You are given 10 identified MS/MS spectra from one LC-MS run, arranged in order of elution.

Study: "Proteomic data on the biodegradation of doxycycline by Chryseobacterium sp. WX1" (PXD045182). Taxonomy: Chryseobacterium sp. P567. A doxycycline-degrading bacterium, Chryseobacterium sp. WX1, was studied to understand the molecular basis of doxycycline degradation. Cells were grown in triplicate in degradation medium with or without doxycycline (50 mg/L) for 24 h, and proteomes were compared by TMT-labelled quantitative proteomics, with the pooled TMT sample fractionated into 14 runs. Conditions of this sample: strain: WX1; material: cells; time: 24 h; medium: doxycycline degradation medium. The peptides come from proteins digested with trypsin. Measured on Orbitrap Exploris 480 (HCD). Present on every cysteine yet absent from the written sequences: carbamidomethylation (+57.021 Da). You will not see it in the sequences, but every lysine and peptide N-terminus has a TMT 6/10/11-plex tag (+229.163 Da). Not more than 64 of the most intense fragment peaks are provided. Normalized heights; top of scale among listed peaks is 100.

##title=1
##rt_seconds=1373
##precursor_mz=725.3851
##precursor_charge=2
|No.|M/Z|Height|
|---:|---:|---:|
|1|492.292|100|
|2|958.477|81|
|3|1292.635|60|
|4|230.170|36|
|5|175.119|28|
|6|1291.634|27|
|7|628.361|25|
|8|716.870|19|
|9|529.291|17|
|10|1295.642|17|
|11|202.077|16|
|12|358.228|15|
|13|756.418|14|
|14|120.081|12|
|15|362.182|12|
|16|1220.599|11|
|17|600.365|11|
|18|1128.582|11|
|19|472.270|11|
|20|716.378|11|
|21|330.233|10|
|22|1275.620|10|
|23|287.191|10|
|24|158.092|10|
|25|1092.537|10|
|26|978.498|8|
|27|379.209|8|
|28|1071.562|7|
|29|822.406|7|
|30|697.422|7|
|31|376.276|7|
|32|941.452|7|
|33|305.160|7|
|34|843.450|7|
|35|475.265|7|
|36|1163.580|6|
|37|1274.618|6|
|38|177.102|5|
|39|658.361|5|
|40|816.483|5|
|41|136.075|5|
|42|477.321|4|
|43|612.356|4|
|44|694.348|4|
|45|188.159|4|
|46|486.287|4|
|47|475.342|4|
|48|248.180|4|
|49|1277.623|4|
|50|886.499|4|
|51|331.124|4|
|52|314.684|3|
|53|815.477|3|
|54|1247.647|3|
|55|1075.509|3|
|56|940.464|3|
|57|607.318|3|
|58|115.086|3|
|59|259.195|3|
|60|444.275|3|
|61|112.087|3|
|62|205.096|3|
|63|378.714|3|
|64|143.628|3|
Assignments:
175.119 → y1
379.209 → y3
492.292 → y4
607.318 → y5
694.348 → y6
822.406 → y7
978.498 → y9
1092.537 → y10
1163.580 → y11
287.191 → b1
358.228 → b2
472.270 → b3
529.291 → b4
628.361 → b5
756.418 → b6
843.450 → b7
958.477 → b8
1071.562 → b9
1128.582 → b10
158.092 → y1-NH3
305.160 → y2-NH3
362.182 → y3-NH3
475.265 → y4-NH3
1075.509 → y10-NH3
940.464 → b8-H2O
941.452 → b8-NH3
259.195 → a1
330.233 → a2
444.275 → a3
600.365 → a5
716.378 → precursor-H2O²⁺
716.870 → precursor-NH3²⁺
177.102 → int. GF-CO
205.096 → int. GF
331.124 → int. QSD
112.087 → immonium R-NH3
120.081 → immonium F
230.170 → cleaved tag
Leading candidate: GANGVQSDIGFR
Est. probability: 99%
Theoretical neutral mass: 1448.7575 Da
Bonds covered: 11 of 11
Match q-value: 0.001

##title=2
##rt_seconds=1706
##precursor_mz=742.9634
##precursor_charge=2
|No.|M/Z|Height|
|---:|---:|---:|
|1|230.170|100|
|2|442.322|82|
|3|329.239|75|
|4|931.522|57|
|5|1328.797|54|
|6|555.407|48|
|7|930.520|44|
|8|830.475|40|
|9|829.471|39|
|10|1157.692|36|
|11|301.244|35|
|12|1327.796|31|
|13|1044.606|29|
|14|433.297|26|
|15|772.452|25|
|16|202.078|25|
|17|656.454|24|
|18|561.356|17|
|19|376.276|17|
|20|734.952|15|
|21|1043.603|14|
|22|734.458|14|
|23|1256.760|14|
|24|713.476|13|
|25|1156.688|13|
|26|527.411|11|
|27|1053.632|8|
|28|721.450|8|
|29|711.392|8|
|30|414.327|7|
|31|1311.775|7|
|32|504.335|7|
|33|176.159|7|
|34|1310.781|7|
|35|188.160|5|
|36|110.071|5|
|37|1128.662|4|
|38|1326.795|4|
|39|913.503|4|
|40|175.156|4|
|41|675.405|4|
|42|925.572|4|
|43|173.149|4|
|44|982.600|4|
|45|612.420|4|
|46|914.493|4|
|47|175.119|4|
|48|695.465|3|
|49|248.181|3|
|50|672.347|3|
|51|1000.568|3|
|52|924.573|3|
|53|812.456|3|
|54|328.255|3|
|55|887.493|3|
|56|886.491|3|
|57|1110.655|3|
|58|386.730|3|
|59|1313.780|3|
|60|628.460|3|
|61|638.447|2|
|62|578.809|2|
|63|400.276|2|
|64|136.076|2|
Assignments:
376.276 → y1
433.297 → y2
504.335 → y3
561.356 → y4
675.405 → y5
772.452 → y6
386.730 → y6²⁺
829.471 → y7
930.520 → y8
1043.603 → y9
1156.688 → y10
329.239 → b1
442.322 → b2
555.407 → b3
656.454 → b4
713.476 → b5
924.573 → b7
913.503 → y8-NH3
638.447 → b4-H2O
695.465 → b5-H2O
301.244 → a1
414.327 → a2
527.411 → a3
628.460 → a4
230.170 → cleaved tag
830.475 → y7 M+1
Leading candidate: VLITGPNGAGK
Est. probability: 99%
Theoretical neutral mass: 1483.9128 Da
Bonds covered: 10 of 10
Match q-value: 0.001

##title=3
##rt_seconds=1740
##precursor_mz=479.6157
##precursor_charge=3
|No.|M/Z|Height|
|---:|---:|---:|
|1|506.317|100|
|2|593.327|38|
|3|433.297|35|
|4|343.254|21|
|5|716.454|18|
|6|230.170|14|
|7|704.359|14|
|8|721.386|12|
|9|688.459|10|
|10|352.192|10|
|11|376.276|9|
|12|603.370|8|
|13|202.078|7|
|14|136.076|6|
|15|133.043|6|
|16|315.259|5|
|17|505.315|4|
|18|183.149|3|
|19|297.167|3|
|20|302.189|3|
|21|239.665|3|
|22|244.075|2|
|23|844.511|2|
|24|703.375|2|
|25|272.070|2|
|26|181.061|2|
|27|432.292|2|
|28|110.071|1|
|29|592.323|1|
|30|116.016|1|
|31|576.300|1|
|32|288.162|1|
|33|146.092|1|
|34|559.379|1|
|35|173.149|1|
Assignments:
376.276 → y1
433.297 → y2
593.327 → y3
297.167 → y3²⁺
721.386 → y4
343.254 → b1
506.317 → b2
603.370 → b3
716.454 → b4
844.511 → b5
576.300 → y3-NH3
703.375 → y4-H2O
704.359 → y4-NH3
315.259 → a1
688.459 → a4
133.043 → immonium C(cam)
136.076 → immonium Y
230.170 → cleaved tag
Leading candidate: LYPIQCGK
Est. probability: 99%
Theoretical neutral mass: 1435.8263 Da
Bonds covered: 7 of 7
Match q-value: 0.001

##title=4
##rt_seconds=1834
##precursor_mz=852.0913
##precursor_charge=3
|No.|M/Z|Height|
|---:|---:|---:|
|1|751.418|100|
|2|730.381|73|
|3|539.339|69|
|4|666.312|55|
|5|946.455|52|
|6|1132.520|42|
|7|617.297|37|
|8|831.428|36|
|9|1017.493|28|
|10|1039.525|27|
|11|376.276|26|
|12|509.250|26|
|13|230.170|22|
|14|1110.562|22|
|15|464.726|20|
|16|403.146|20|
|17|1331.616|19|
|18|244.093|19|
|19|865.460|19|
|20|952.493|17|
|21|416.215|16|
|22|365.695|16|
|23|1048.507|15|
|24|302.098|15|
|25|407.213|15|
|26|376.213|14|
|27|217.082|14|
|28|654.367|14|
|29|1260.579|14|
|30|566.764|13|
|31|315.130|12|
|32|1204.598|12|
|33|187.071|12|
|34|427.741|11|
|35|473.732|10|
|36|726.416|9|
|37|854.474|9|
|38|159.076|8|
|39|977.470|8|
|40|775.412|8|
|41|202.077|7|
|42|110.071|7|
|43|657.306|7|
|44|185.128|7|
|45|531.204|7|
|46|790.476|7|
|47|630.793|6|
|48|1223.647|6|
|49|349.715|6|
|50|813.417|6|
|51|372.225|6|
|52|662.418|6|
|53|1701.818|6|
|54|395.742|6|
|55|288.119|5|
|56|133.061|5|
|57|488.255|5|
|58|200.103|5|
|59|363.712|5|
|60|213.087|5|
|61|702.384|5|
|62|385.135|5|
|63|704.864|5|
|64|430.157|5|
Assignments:
376.276 → y1
539.339 → y2
654.367 → y3
751.418 → y4
376.213 → y4²⁺
865.460 → y5
952.493 → y6
1039.525 → y7
1110.562 → y8
1223.647 → y9
488.255 → b2
617.297 → b3
730.381 → b4
831.428 → b5
946.455 → b6
1017.493 → b7
1132.520 → b8
1260.579 → b9
1331.616 → b10
813.417 → b5-H2O
702.384 → a4
159.076 → int. AS
185.128 → int. AL
187.071 → int. DA
200.103 → int. QA
213.087 → int. PD
217.082 → int. TD
244.093 → int. DQ
288.119 → int. TDA
302.098 → int. DAD
315.130 → int. ADQ
403.146 → int. TDAD
430.157 → int. DADQ
230.170 → cleaved tag
Leading candidate: EEEITDADQALASSNPDYK
Est. probability: 99%
Theoretical neutral mass: 2553.2488 Da
Bonds covered: 17 of 18
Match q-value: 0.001
From protein: Translocation/assembly module TamB (EU348_15215, A0A411DQ54)
Position in protein: 764-782

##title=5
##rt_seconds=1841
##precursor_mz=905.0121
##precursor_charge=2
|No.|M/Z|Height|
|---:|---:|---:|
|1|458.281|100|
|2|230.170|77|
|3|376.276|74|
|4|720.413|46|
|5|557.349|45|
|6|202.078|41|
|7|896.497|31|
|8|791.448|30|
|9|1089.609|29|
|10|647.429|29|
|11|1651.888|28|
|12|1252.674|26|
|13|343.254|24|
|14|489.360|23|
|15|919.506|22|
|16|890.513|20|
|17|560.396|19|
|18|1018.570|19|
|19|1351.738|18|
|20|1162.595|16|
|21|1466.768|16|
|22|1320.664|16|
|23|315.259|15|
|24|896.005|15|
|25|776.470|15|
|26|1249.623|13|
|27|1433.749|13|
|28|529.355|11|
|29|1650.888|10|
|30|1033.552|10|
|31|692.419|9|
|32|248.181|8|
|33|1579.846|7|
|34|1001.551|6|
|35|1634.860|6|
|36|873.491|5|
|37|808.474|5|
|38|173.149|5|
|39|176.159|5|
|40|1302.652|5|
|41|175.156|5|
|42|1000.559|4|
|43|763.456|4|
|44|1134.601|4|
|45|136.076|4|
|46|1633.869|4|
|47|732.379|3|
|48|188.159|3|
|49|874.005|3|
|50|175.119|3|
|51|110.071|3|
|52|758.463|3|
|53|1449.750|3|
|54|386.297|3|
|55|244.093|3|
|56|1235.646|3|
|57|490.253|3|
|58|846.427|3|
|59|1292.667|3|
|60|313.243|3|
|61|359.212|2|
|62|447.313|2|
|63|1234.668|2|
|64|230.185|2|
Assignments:
376.276 → y1
489.360 → y2
560.396 → y3
647.429 → y4
776.470 → y5
890.513 → y6
1018.570 → y7
1089.609 → y8
1252.674 → y9
1351.738 → y10
1466.768 → y11
343.254 → b1
458.281 → b2
557.349 → b3
720.413 → b4
791.448 → b5
919.506 → b6
1033.552 → b7
1162.595 → b8
1249.623 → b9
1320.664 → b10
1433.749 → b11
758.463 → y5-H2O
873.491 → y6-NH3
1000.559 → y7-H2O
1001.551 → y7-NH3
1234.668 → y9-H2O
1235.646 → y9-NH3
1449.750 → y11-NH3
1302.652 → b10-H2O
315.259 → a1
529.355 → a3
692.419 → a4
763.456 → a5
1134.601 → a8
1292.667 → a10
896.005 → precursor-H2O²⁺
896.497 → precursor-NH3²⁺
244.093 → int. NE
136.076 → immonium Y
230.170 → cleaved tag
Leading candidate: LDVYAQNESAIK
Est. probability: 99%
Theoretical neutral mass: 1808.0086 Da
Bonds covered: 11 of 11
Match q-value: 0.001
From protein: GNAT family N-acetyltransferase (EU348_01385, A0A411DHX5)
Position in protein: 122-133

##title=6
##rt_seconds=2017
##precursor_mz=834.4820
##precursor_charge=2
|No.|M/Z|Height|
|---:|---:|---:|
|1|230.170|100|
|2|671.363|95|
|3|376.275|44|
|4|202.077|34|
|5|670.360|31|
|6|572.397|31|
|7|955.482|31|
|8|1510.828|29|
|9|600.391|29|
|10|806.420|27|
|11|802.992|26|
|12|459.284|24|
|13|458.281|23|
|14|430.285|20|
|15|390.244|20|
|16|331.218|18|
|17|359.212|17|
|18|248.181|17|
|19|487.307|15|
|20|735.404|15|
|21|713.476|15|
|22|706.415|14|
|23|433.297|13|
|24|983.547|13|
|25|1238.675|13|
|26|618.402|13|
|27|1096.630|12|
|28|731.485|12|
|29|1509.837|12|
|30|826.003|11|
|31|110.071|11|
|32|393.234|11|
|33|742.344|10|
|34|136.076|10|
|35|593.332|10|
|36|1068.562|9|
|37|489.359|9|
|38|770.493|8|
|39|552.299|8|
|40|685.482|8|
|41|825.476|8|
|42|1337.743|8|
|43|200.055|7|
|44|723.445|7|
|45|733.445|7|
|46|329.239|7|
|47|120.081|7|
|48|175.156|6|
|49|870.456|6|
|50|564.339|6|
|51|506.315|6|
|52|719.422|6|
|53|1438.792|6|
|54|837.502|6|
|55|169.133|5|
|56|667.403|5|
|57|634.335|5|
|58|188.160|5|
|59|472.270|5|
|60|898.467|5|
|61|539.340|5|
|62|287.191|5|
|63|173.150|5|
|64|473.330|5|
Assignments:
376.275 → y1
433.297 → y2
564.339 → y3
735.404 → y5
898.467 → y6
955.482 → y7
1068.562 → y8
1238.675 → y10
1337.743 → y11
331.218 → b1
430.285 → b2
487.307 → b3
600.391 → b4
713.476 → b5
770.493 → b6
572.397 → a4
685.482 → a5
825.476 → precursor-H2O²⁺
136.076 → immonium Y
230.170 → cleaved tag
Leading candidate: TVGLIGYGNMGK
Est. probability: 99%
Theoretical neutral mass: 1666.9482 Da
Bonds covered: 10 of 11
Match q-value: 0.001

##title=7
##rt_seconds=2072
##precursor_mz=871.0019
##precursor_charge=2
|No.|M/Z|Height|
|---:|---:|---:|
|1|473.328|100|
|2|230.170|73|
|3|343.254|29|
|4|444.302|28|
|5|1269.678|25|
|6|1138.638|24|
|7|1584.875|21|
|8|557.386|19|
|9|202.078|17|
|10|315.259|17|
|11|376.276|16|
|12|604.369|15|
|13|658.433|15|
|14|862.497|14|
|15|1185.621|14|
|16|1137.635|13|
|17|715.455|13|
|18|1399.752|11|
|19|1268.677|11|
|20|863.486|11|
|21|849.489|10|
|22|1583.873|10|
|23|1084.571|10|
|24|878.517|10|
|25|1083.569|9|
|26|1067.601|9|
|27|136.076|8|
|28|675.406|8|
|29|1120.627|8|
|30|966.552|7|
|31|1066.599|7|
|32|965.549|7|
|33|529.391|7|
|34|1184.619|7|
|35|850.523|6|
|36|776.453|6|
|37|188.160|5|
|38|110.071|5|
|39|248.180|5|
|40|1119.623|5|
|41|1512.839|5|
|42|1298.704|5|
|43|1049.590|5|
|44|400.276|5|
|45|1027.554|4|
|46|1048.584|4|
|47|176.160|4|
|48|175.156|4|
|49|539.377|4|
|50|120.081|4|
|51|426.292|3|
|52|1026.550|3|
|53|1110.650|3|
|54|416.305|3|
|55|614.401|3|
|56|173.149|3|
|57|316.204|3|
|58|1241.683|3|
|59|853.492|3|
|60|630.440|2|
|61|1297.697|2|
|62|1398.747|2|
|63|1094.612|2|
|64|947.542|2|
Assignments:
376.276 → y1
473.328 → y2
604.369 → y3
675.406 → y4
776.453 → y5
863.486 → y6
1026.550 → y7
1083.569 → y8
1184.619 → y9
1297.697 → y10
1398.747 → y11
343.254 → b1
444.302 → b2
557.386 → b3
658.433 → b4
715.455 → b5
878.517 → b6
965.549 → b7
1066.599 → b8
1137.635 → b9
1268.677 → b10
426.292 → b2-H2O
539.377 → b3-H2O
947.542 → b7-H2O
1048.584 → b8-H2O
1119.623 → b9-H2O
315.259 → a1
416.305 → a2
529.391 → a3
630.440 → a4
850.523 → a6
862.497 → precursor-NH3²⁺
136.076 → immonium Y
230.170 → cleaved tag
966.552 → b7 M+1
1027.554 → y7 M+1
1049.590 → b8-H2O M+1
1067.601 → b8 M+1
1084.571 → y8 M+1
Leading candidate: LTLTGYSTAMPK
Est. probability: 99%
Theoretical neutral mass: 1739.9897 Da
Bonds covered: 11 of 11
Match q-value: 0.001
From protein: Translocation/assembly module TamB (EU348_15215, A0A411DQ54)
Position in protein: 478-489

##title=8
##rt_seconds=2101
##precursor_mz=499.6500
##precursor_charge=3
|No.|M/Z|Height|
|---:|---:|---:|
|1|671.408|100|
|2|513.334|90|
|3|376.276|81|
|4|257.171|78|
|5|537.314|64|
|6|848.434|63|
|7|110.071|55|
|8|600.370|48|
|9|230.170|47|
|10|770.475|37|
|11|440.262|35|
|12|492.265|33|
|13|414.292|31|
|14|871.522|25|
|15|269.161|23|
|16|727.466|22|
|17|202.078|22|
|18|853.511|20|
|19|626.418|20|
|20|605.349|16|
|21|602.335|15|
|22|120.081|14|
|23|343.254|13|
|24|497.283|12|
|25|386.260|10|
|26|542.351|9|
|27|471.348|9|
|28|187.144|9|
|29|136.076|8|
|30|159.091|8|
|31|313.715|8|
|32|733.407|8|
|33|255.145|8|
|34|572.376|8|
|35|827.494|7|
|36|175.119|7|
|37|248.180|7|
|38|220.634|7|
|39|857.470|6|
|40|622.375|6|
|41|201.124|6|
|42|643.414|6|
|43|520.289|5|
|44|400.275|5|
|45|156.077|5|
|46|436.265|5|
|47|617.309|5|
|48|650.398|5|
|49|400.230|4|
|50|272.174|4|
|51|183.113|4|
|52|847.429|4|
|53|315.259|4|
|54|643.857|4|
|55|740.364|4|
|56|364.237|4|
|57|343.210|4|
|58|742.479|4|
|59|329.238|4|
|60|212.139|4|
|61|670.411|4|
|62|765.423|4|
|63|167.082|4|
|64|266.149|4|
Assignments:
376.276 → y1
513.334 → y2
257.171 → y2²⁺
626.418 → y3
313.715 → y3²⁺
727.466 → y4
364.237 → y4²⁺
343.254 → b1
414.292 → b2
600.370 → b3
671.408 → b4
770.475 → b5
871.522 → b6
853.511 → b6-H2O
315.259 → a1
572.376 → a3
643.414 → a4
742.479 → a5
183.113 → int. VT-H2O
201.124 → int. VT
110.071 → immonium H
159.091 → immonium W
230.170 → cleaved tag
Leading candidate: LAWAVTIHK
Est. probability: 99%
Theoretical neutral mass: 1495.9281 Da
Bonds covered: 8 of 8
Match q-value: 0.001

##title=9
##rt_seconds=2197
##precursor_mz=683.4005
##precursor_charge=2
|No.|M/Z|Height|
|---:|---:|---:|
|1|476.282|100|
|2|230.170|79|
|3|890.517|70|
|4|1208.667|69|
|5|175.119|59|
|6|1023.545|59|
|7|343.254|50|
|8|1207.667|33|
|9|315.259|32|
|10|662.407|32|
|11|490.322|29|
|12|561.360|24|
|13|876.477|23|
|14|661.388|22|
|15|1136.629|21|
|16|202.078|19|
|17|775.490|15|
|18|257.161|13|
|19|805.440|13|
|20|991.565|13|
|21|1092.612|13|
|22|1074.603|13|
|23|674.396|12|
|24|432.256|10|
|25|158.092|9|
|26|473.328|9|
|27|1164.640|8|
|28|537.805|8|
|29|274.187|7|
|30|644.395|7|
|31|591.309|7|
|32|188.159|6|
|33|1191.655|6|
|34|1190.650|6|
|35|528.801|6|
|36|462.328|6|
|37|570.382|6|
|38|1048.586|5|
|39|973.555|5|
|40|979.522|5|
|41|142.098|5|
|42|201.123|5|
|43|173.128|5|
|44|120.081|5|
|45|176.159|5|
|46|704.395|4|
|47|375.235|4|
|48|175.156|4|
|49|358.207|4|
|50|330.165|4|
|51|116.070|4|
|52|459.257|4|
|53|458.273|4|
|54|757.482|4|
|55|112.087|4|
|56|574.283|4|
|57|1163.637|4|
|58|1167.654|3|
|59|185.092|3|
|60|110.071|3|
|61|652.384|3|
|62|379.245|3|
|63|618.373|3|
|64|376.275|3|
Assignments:
175.119 → y1
274.187 → y2
375.235 → y3
476.282 → y4
591.309 → y5
704.395 → y6
805.440 → y7
876.477 → y8
1023.545 → y9
343.254 → b1
490.322 → b2
561.360 → b3
662.407 → b4
775.490 → b5
890.517 → b6
991.565 → b7
1092.612 → b8
158.092 → y1-NH3
257.161 → y2-NH3
358.207 → y3-NH3
458.273 → y4-H2O
459.257 → y4-NH3
574.283 → y5-NH3
644.395 → b4-H2O
757.482 → b5-H2O
973.555 → b7-H2O
1074.603 → b8-H2O
315.259 → a1
462.328 → a2
674.396 → precursor-H2O²⁺
173.128 → int. TV-CO
201.123 → int. TV
330.165 → int. TLD
112.087 → immonium R-NH3
120.081 → immonium F
230.170 → cleaved tag
Leading candidate: LFATLDTTVR
Est. probability: 99%
Theoretical neutral mass: 1364.7867 Da
Bonds covered: 9 of 9
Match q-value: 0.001

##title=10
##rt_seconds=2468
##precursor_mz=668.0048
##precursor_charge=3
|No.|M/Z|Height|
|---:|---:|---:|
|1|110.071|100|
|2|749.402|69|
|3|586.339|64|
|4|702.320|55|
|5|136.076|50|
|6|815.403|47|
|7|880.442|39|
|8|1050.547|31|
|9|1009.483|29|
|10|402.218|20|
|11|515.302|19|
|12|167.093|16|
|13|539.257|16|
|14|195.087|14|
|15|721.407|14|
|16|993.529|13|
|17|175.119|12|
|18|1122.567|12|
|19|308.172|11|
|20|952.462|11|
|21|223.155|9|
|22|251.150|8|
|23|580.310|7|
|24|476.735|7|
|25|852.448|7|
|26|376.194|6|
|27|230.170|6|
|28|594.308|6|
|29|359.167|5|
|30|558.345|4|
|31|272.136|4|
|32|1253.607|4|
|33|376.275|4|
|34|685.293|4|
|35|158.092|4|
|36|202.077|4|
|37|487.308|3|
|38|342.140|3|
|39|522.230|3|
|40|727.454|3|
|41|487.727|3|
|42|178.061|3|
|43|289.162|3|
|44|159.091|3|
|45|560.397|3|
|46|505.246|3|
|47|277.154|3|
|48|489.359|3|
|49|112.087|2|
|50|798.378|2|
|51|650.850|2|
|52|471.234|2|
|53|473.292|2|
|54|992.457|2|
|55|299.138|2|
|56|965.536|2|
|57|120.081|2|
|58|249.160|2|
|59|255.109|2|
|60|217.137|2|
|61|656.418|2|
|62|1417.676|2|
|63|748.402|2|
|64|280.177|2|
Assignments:
175.119 → y1
289.162 → y2
376.194 → y3
539.257 → y4
702.320 → y5
815.403 → y6
952.462 → y7
476.735 → y7²⁺
1009.483 → y8
505.246 → y8²⁺
1122.567 → y9
1253.607 → y10
402.218 → b2
515.302 → b3
586.339 → b4
749.402 → b5
880.442 → b6
993.529 → b7
1050.547 → b8
594.308 → b9²⁺
650.850 → b10²⁺
158.092 → y1-NH3
272.136 → y2-NH3
359.167 → y3-NH3
522.230 → y4-NH3
685.293 → y5-NH3
798.378 → y6-NH3
992.457 → y8-NH3
487.308 → a3
558.345 → a4
721.407 → a5
852.448 → a6
965.536 → a7
167.093 → int. GH-CO
195.087 → int. GH
223.155 → int. HL-CO
249.160 → int. LY-CO
251.150 → int. HL
277.154 → int. LY
308.172 → int. LGH
471.234 → int. GHLY
110.071 → immonium H
112.087 → immonium R-NH3
136.076 → immonium Y
230.170 → cleaved tag
Leading candidate: GDIAYMLGHLYYSNR
Est. probability: 99%
Theoretical neutral mass: 2000.9981 Da
Bonds covered: 13 of 14
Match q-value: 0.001